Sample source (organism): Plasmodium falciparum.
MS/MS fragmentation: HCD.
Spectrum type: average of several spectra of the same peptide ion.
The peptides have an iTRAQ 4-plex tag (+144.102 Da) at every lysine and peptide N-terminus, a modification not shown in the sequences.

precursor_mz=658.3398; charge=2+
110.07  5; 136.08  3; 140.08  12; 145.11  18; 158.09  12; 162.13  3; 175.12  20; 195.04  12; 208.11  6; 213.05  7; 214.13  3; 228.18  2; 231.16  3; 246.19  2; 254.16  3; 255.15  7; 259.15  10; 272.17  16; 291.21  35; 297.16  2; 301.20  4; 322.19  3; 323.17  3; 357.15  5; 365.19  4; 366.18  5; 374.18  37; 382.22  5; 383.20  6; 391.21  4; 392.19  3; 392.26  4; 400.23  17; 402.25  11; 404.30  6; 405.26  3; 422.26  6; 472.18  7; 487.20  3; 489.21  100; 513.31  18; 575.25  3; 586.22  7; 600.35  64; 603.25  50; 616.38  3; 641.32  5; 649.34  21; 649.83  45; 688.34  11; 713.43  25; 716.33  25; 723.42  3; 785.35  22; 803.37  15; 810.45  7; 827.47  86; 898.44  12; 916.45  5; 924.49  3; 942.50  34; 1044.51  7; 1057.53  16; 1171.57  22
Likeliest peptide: NDDNLSIQPR
Confidence: 99%
Modifications: only the fixed ones | Intensity explained: 80% | Cleavages seen: 9 of 9 | Order not fixed by the main ion series: none
Peak labels: 489.21: b3, 827.47: y7, 600.35: y5, 603.25: b4, 649.83: prec-NH3++, 374.18: b2, 942.50: y8, 716.33: b5, 713.43: y6, 785.35: b6-H2O, 649.34: prec-H2O++, 175.12: y1, 145.11: intact tag, 513.31: y4, 400.23: y3, 272.17: y2, 1057.53: y9, 803.37: b6, 158.09: y1-NH3, 898.44: b7-H2O, 688.34: a5, 259.15: b1, 1044.51: b8, 586.22: b4-NH3, 472.18: b3-NH3, 810.45: y7-NH3, 255.15: y2-NH3, 383.20: y3-NH3, 916.45: b7, 382.22: y3-H2O, 357.15: b2-NH3, 254.16: y2-H2O, 231.16: a1, 924.49: y8-H2O, 575.25: a4